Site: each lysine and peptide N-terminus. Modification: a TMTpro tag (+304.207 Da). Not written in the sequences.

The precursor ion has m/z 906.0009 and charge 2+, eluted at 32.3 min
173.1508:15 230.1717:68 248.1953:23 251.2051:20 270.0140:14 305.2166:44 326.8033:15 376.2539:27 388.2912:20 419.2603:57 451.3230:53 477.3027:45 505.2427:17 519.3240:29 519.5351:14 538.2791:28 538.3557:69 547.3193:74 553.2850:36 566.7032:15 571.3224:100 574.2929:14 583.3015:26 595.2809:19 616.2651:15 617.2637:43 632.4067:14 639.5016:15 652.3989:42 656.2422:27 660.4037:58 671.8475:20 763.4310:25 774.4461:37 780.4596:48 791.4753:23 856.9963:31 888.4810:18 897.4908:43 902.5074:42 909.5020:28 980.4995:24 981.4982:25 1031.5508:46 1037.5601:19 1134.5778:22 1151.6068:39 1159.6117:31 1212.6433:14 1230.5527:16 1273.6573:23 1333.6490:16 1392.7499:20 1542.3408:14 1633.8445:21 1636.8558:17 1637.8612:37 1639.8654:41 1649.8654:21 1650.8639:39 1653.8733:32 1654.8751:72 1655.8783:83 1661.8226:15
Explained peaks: 451.3230 = y1; 538.3557 = y2; 652.3989 = y3; 780.4596 = y4; 909.5020 = y5; 1037.5601 = y6; 1151.6068 = y7; 1392.7499 = y9; 419.2603 = b1; 547.3193 = b2; 660.4037 = b3; 774.4461 = b4; 902.5074 = b5; 1031.5508 = b6; 1159.6117 = b7; 1273.6573 = b8; 763.4310 = y4-NH3; 1134.5778 = y7-NH3; 519.3240 = a2; 632.4067 = a3; 897.4908 = precursor-NH3++; 305.2166 = whole tag
Ranked matches:
- NQLNQEQNSK - 0.99
Chemical formula: C63[13C]14H129N19[15N]4O26 | Precursor mass error: +2.3 ppm | Intensity explained: 42% | Backbone bonds with an ion: 9 of 9 | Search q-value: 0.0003 | From protein: Apoptosis-stimulating of p53 protein 1 (Ppp1r13b, Q62415) | Protein's organism: Mus musculus | Order taken from the database: none

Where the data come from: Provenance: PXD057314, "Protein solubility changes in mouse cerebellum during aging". The sample comes from Mus musculus. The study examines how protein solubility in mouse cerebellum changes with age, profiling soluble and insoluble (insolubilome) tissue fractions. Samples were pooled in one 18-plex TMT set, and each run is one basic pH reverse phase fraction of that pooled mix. Recorded for this sample: run type: fraction series; material: cerebellum; fraction: 64. Digestion was done with trypsin. Spectra were recorded on Orbitrap Exploris 480 using HCD fragmentation.